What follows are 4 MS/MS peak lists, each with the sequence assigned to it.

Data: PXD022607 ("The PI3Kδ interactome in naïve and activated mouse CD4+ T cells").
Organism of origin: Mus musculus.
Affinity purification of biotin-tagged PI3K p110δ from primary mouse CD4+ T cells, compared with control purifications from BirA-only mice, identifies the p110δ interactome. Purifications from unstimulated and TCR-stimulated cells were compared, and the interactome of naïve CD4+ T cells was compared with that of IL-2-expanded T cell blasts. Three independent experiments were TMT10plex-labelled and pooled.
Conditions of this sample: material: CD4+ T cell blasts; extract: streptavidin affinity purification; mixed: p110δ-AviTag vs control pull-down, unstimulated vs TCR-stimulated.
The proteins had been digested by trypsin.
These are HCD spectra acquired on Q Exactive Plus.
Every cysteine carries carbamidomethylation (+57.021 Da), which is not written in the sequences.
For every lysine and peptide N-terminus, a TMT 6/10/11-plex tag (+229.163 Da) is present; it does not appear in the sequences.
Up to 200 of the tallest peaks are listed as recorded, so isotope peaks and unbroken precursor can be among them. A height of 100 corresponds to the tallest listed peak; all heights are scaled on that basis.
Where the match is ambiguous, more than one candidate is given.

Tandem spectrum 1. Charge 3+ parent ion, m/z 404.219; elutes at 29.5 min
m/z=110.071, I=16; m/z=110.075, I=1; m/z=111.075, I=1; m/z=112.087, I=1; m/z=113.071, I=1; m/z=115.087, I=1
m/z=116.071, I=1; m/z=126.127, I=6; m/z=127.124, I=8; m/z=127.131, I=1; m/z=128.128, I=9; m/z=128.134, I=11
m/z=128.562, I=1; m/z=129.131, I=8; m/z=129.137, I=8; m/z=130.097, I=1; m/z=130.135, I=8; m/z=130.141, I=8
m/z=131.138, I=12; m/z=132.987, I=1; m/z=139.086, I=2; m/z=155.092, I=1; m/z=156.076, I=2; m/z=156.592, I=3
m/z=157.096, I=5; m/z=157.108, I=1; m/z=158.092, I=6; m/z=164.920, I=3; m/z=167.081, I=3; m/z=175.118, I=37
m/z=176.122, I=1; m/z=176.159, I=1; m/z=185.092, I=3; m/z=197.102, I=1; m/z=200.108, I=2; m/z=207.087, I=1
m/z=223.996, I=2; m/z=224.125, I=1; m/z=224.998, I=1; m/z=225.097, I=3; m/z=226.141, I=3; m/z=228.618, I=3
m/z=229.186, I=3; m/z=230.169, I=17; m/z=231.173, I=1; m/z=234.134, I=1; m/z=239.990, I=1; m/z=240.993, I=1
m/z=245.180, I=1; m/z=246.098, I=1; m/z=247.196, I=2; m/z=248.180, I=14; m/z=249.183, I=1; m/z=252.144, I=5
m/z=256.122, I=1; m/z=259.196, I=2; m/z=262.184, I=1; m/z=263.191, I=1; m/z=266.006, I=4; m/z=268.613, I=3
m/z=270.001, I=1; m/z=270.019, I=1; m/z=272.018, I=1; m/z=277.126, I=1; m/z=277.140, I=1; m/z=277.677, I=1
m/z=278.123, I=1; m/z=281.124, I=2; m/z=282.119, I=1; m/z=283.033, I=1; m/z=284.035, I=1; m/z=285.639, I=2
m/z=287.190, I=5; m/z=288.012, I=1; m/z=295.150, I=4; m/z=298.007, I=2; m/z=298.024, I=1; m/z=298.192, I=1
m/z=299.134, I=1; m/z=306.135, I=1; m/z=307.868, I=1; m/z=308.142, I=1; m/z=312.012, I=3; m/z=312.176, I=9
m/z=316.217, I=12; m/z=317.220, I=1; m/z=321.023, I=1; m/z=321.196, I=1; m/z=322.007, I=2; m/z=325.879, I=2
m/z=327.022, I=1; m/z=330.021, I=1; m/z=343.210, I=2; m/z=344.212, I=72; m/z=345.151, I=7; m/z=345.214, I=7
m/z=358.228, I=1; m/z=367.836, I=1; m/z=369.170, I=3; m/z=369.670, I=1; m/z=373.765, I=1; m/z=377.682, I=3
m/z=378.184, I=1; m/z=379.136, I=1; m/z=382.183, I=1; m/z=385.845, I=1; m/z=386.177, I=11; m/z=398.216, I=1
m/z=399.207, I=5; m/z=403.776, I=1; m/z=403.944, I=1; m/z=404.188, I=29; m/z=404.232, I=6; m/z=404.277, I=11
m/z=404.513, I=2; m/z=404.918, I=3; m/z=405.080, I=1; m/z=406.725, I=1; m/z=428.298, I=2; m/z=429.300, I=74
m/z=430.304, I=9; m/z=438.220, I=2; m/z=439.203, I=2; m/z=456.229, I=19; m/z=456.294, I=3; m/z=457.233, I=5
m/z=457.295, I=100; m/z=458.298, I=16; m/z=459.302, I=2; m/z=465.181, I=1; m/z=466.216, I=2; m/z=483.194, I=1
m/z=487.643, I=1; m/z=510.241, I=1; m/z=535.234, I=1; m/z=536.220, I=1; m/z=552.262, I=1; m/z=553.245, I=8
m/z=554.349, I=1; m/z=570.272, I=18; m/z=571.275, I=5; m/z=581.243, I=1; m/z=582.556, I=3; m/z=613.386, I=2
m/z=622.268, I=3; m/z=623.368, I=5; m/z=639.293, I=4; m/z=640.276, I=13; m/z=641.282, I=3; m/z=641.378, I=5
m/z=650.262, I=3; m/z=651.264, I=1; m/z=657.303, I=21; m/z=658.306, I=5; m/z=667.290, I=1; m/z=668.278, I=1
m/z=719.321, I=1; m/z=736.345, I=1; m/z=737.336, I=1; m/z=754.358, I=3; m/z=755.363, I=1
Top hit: GGLPSNGSHR
Confidence: confident
Assignments: 110.071 imm(H), 111.075 imm(H) 13C, 112.087 imm(R-NH3), 126.127 reporter, 127.124 reporter, 127.131 reporter, 128.128 reporter, 128.134 reporter, 129.131 reporter, 129.137 reporter, 130.135 reporter, 130.141 reporter, 131.138 reporter, 156.592 y2++, 157.096 PS-CO internal, 157.108 y1-H2O+, 158.092 y1-NH3+, 167.081 PS-H2O internal, 175.118 y1+, 176.122 y1+ 13C, 185.092 PS internal, 197.102 SH-CO internal, 200.108 y3++, 207.087 SH-H2O internal, 225.097 SH internal, 228.618 y4++, 230.169 tag ion, 231.173 tag ion 13C, 259.196 a1+, 277.126 y5-NH3++, 281.124 PSN-H2O internal, 282.119 GSH internal, 285.639 y5++, 287.190 b1+, 295.150 y2-NH3+, 299.134 PSN internal, 312.176 y2+, 316.217 a2+, 317.220 a2+ 13C, 344.212 b2+, 345.214 b2+ 13C, 369.170 y7-NH3++, 369.670 y7-NH3++ 13C, 377.682 y7++, 378.184 y7++ 13C, 382.183 y3-NH3+, 398.216 precursor-H2O+++, 399.207 y3+, 429.300 a3+, 430.304 a3+ 13C, 438.220 y4-H2O+, 439.203 y4-NH3+, 456.229 y4+, 457.233 y4+ 13C, 457.295 b3+, 458.298 b3+ 13C, 459.302 b3+ 13C2, 552.262 y5-H2O+, 553.245 y5-NH3+, 554.349 b4+, 570.272 y5+, 571.275 y5+ 13C, 613.386 a5+, 623.368 b5-H2O+, 639.293 y6-H2O+, 640.276 y6-NH3+, 641.282 y6-NH3+ 13C, 641.378 b5+, 657.303 y6+, 658.306 y6+ 13C, 736.345 y7-H2O+, 737.336 y7-NH3+, 754.358 y7+, 755.363 y7+ 13C

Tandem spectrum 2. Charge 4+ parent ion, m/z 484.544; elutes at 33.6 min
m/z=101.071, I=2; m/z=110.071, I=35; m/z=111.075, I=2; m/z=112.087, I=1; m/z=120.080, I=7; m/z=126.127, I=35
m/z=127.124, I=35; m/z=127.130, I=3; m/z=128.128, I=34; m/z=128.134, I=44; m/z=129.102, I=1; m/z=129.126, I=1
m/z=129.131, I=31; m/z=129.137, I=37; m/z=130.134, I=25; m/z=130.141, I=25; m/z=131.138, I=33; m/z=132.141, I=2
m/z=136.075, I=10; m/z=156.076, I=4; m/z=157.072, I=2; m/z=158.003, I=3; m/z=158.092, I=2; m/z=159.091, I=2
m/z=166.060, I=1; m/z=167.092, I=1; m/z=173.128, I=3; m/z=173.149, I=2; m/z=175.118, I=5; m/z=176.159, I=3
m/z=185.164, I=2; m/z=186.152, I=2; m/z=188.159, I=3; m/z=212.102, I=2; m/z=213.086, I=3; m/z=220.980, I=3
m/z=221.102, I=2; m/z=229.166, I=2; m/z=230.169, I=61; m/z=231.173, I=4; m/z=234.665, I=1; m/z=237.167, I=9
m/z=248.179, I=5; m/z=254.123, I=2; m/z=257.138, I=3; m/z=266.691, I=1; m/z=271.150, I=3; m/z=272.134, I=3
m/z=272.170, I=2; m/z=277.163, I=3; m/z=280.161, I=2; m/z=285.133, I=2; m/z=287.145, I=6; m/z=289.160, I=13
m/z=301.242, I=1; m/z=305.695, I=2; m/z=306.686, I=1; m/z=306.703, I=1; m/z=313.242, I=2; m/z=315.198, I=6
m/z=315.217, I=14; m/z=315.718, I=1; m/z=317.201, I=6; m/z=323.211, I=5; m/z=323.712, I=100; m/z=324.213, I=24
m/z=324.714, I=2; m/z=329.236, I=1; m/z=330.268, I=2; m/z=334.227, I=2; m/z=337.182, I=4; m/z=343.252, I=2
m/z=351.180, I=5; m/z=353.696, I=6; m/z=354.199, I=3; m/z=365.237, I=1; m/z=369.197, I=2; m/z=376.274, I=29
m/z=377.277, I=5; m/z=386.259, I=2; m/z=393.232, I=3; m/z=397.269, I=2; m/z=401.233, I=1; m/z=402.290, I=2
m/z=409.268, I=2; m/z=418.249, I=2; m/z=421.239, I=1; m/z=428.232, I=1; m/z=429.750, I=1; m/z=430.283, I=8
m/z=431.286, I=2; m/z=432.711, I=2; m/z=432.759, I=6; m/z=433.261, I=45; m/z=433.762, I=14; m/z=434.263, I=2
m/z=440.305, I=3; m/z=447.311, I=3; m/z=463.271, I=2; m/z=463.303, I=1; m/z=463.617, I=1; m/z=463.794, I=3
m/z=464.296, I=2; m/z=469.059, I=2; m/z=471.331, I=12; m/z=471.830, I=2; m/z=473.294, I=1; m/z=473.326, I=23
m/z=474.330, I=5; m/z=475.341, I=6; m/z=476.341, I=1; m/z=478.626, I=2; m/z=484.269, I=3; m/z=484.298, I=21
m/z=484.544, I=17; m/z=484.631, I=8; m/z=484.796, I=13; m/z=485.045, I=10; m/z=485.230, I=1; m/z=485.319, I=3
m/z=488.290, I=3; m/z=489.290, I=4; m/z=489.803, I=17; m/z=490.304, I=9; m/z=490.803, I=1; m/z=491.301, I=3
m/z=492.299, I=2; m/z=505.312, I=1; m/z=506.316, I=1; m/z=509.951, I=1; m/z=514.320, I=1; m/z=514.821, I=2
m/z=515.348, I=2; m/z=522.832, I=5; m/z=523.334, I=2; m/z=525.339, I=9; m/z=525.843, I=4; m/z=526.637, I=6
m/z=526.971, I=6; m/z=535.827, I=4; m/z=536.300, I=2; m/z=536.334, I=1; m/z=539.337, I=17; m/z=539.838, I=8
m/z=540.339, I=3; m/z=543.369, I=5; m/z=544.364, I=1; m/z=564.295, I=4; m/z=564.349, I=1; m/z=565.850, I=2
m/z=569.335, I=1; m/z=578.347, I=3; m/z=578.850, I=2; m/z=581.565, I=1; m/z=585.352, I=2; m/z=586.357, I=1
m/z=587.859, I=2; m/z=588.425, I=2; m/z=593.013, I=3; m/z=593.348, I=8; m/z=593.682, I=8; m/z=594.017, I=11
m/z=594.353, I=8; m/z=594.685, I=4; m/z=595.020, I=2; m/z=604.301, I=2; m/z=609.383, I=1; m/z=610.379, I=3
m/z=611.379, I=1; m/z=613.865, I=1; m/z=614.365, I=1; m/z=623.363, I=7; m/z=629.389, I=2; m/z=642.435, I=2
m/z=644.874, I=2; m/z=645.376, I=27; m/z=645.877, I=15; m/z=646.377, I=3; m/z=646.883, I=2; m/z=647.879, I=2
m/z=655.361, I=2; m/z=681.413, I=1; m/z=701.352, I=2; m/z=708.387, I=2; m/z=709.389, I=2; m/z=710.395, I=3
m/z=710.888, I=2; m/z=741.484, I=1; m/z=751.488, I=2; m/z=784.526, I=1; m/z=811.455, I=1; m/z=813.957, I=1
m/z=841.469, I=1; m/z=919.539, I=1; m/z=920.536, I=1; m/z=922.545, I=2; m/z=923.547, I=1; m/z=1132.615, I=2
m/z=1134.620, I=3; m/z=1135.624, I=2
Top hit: YKDLVPDNRK
Confidence: confident
Assignments: 112.087 imm(R-NH3), 126.127 reporter, 127.124 reporter, 127.130 reporter, 128.128 reporter, 128.134 reporter, 129.126 reporter, 129.131 reporter, 129.137 reporter, 130.134 reporter, 130.141 reporter, 131.138 reporter, 132.141 reporter 13C, 136.075 imm(Y), 230.169 tag ion, 231.173 tag ion 13C, 266.691 y2++, 315.198 y3-NH3++, 323.712 y3++, 324.213 y3++ 13C, 324.714 y3++ 13C2, 365.237 a1+, 376.274 y1+, 377.277 y1+ 13C, 393.232 b1+, 421.239 y5-NH3++, 429.750 y5++, 433.261 b3++, 433.762 b3++ 13C, 434.263 b3++ 13C2, 484.544 precursor++++, 484.796 precursor++++ 13C, 485.045 precursor++++ 13C2, 489.803 b4++, 490.304 b4++ 13C, 490.803 b4++ 13C2, 515.348 y2-NH3+, 535.827 y7++, 536.334 y7++ 13C, 539.337 b5++, 539.838 b5++ 13C, 540.339 b5++ 13C2, 587.859 b6++, 629.389 y3-NH3+, 645.376 b7++, 645.877 b7++ 13C, 646.377 b7++ 13C2, 646.883 b7++ 13C3, 841.469 y5-NH3+

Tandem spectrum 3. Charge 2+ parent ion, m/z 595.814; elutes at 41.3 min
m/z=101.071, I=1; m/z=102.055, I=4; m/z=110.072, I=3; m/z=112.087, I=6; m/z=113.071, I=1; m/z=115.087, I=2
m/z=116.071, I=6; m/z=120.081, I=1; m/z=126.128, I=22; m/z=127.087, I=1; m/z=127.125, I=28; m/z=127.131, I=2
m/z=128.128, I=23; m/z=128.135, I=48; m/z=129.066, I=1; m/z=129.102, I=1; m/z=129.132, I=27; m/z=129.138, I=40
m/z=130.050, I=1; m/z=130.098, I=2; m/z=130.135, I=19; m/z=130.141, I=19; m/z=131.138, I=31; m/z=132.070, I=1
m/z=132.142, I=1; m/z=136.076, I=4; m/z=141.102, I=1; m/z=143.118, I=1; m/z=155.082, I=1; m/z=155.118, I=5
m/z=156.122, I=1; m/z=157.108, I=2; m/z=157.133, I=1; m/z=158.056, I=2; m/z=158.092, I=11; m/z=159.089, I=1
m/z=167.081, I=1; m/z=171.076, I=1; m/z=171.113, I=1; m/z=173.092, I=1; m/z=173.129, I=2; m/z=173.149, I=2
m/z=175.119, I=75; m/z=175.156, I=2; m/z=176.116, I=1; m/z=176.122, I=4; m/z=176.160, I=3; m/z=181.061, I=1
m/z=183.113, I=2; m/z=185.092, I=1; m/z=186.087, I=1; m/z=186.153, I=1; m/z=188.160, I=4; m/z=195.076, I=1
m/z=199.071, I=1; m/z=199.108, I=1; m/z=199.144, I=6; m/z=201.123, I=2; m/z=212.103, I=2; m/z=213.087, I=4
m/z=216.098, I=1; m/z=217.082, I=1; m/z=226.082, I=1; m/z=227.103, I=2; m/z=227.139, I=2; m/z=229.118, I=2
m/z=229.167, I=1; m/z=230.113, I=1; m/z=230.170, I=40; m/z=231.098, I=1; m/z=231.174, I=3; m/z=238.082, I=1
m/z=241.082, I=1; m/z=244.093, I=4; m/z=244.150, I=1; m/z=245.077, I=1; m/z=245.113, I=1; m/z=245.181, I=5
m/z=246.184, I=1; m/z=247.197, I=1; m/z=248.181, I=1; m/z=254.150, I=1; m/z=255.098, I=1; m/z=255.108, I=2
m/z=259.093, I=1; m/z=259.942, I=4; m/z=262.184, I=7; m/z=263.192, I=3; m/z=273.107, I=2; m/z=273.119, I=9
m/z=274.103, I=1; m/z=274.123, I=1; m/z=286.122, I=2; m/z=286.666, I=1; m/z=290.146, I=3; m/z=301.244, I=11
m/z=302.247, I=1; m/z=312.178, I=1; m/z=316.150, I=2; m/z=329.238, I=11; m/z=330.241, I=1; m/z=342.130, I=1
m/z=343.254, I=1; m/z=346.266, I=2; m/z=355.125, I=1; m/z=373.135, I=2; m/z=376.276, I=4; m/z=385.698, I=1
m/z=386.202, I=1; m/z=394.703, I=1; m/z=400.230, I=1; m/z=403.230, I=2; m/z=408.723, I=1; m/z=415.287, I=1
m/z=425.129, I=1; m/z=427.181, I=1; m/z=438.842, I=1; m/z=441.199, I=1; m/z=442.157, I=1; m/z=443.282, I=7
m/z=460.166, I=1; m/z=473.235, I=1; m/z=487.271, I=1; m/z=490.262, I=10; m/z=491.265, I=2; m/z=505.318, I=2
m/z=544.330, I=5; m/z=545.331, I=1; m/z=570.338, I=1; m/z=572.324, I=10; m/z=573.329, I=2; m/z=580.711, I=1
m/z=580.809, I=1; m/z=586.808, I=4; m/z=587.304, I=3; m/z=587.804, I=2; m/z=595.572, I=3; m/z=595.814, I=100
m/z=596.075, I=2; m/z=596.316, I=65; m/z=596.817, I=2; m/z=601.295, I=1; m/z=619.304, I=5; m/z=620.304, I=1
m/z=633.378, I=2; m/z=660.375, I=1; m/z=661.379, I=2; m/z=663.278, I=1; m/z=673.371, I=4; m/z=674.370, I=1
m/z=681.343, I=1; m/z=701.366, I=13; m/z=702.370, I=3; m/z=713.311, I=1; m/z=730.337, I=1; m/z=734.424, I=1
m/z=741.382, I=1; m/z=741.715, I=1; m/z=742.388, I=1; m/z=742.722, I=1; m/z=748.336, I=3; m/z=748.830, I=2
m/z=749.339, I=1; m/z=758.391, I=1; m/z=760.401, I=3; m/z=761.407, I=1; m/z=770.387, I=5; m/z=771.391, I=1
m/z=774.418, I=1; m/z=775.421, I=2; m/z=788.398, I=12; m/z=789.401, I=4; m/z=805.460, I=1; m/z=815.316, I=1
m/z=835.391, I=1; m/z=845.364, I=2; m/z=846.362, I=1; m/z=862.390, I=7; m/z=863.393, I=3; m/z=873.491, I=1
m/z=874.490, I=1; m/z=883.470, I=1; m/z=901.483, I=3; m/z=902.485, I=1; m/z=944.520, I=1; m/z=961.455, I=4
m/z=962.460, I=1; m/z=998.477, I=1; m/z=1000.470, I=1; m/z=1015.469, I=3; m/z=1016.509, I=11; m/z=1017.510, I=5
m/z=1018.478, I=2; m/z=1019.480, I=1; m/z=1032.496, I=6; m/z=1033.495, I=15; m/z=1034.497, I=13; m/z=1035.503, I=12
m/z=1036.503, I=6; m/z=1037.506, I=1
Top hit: VNEESLDR
Confidence: confident
Assignments: 102.055 imm(E), 112.087 imm(R-NH3), 126.128 reporter, 127.125 reporter, 127.131 reporter, 128.128 reporter, 128.135 reporter, 129.132 reporter, 129.138 reporter, 130.135 reporter, 130.141 reporter, 131.138 reporter, 132.142 reporter 13C, 157.108 y1-H2O+, 158.092 y1-NH3+, 173.129 SL-CO internal, 175.119 y1+, 176.122 y1+ 13C, 183.113 SL-H2O internal, 199.071 ES-H2O internal, 201.123 SL internal, 216.098 NE-CO internal, 217.082 ES internal, 226.082 NE-H2O internal, 229.118 LD internal, 230.170 tag ion, 231.098 EE-CO internal, 231.174 tag ion 13C, 241.082 EE-H2O internal, 244.093 NE internal, 259.093 EE internal, 273.119 y2-NH3+, 274.123 y2-NH3+ 13C, 290.146 y2+, 301.244 a1+, 302.247 a1+ 13C, 316.150 SLD internal, 329.238 b1+, 330.241 b1+ 13C, 355.125 NEE-H2O internal, 373.135 NEE internal, 386.202 y3-NH3+, 403.230 y3+, 415.287 a2+, 443.282 b2+, 460.166 NEES internal, 473.235 y4-NH3+, 490.262 y4+, 491.265 y4+ 13C, 544.330 a3+, 545.331 a3+ 13C, 572.324 b3+, 573.329 b3+ 13C, 586.808 precursor-H2O++, 587.304 precursor-H2O++ 13C, 587.804 precursor-H2O++ 13C2, 595.814 precursor++, 596.316 precursor++ 13C, 596.817 precursor++ 13C2, 601.295 y5-H2O+, 619.304 y5+, 620.304 y5+ 13C, 673.371 a4+, 674.370 a4+ 13C, 701.366 b4+, 702.370 b4+ 13C, 730.337 y6-H2O+, 760.401 a5+, 761.407 a5+ 13C, 770.387 b5-H2O+, 771.391 b5-H2O+ 13C, 788.398 b5+, 789.401 b5+ 13C, 845.364 y7-NH3+, 846.362 y7-NH3+ 13C, 862.390 y7+, 863.393 y7+ 13C, 873.491 a6+, 874.490 a6+ 13C, 883.470 b6-H2O+, 901.483 b6+, 902.485 b6+ 13C, 1016.509 b7+, 1017.510 b7+ 13C

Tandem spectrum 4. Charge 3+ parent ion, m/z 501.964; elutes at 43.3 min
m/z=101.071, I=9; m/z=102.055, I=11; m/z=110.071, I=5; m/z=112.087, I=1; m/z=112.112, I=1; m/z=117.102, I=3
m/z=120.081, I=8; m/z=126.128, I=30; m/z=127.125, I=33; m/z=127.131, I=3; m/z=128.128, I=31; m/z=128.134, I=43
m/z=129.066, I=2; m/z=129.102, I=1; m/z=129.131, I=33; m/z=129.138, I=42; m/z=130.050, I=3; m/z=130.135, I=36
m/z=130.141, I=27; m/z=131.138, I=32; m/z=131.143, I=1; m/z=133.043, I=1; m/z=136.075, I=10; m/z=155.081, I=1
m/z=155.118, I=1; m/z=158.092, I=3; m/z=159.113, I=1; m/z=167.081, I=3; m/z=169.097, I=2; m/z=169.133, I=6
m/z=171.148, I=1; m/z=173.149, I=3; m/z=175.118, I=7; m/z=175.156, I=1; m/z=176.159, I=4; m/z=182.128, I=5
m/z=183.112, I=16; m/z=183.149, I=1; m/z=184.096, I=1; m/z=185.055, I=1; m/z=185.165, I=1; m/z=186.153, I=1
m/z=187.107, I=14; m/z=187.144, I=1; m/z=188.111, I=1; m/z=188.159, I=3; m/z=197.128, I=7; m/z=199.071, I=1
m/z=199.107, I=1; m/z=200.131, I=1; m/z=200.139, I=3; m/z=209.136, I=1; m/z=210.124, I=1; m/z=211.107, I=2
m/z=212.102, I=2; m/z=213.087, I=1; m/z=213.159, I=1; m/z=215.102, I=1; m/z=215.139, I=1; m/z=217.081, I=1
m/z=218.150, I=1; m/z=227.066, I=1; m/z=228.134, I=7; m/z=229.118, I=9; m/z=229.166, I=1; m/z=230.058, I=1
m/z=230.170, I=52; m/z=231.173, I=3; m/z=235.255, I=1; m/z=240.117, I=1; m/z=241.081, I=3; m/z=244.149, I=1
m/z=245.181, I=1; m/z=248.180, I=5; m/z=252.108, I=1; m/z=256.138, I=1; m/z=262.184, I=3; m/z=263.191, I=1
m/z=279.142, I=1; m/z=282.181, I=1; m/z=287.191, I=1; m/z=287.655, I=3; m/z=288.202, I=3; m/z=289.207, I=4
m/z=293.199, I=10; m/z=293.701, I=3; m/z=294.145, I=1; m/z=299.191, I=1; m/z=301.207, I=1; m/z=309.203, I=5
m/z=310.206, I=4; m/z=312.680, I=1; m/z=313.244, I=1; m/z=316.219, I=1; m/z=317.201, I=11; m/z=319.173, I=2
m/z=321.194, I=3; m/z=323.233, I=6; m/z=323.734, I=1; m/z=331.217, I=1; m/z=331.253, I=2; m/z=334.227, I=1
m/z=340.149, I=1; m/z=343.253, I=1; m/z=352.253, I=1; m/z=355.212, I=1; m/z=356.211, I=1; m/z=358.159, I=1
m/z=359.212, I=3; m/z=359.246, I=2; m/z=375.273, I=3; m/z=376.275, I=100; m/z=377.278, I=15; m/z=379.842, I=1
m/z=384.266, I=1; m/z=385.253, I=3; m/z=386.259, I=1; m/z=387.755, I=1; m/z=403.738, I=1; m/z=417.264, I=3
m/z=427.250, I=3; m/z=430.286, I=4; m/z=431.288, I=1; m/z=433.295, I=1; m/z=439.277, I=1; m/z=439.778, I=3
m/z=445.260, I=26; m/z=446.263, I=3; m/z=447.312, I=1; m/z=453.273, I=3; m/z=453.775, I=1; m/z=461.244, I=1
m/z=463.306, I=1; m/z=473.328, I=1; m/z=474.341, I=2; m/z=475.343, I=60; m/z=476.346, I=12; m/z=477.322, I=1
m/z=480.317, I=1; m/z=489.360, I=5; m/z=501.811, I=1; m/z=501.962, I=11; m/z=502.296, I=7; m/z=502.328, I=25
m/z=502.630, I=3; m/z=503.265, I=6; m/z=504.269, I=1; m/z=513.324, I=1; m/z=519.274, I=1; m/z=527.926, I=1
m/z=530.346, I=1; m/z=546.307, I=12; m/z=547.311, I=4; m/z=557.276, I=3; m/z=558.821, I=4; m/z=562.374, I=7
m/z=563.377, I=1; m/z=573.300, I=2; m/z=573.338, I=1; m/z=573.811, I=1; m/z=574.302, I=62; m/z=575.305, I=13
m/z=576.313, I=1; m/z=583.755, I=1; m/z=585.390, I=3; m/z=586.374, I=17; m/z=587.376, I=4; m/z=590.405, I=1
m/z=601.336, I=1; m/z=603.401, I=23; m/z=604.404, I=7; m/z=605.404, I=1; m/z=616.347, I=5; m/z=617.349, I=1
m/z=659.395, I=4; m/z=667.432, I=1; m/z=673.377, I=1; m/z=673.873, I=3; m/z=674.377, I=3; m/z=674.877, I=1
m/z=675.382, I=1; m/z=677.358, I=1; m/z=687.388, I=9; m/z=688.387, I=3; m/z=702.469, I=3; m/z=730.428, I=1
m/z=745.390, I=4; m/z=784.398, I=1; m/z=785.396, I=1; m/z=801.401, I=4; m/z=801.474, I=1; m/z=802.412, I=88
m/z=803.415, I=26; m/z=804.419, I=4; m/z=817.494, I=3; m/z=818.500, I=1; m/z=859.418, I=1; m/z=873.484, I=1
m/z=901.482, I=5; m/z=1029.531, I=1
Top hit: SQELDVQVK
Confidence: confident
Assignments: 101.071 imm(Q), 102.055 imm(E), 126.128 reporter, 127.125 reporter, 127.131 reporter, 128.128 reporter, 128.134 reporter, 129.131 reporter, 129.138 reporter, 130.135 reporter, 130.141 reporter, 131.138 reporter, 131.143 reporter, 187.107 DV-CO internal, 188.111 DV-CO internal 13C, 200.139 VQ-CO internal, 215.102 DV internal, 228.134 VQ internal, 229.118 LD internal, 230.170 tag ion, 231.173 tag ion 13C, 289.207 a1+, 317.201 b1+, 340.149 ELD-H2O internal, 358.159 ELD internal, 359.246 y1-NH3+, 376.275 y1+, 377.278 y1+ 13C, 417.264 a2+, 427.250 b2-H2O+, 445.260 b2+, 446.263 b2+ 13C, 475.343 y2+, 476.346 y2+ 13C, 501.962 precursor+++, 502.296 precursor+++ 13C, 502.630 precursor+++ 13C2, 546.307 a3+, 547.311 a3+ 13C, 557.276 b3-NH3+, 574.302 b3+, 575.305 b3+ 13C, 576.313 b3+ 13C2, 585.390 y3-H2O+, 586.374 y3-NH3+, 587.376 y3-NH3+ 13C, 603.401 y3+, 604.404 y3+ 13C, 605.404 y3+ 13C2, 659.395 a4+, 687.388 b4+, 688.387 b4+ 13C, 702.469 y4+, 784.398 b5-H2O+, 785.396 b5-H2O+ 13C, 802.412 b5+, 803.415 b5+ 13C, 804.419 b5+ 13C2, 817.494 y5+, 818.500 y5+ 13C, 873.484 a6+, 901.482 b6+, 1029.531 b7+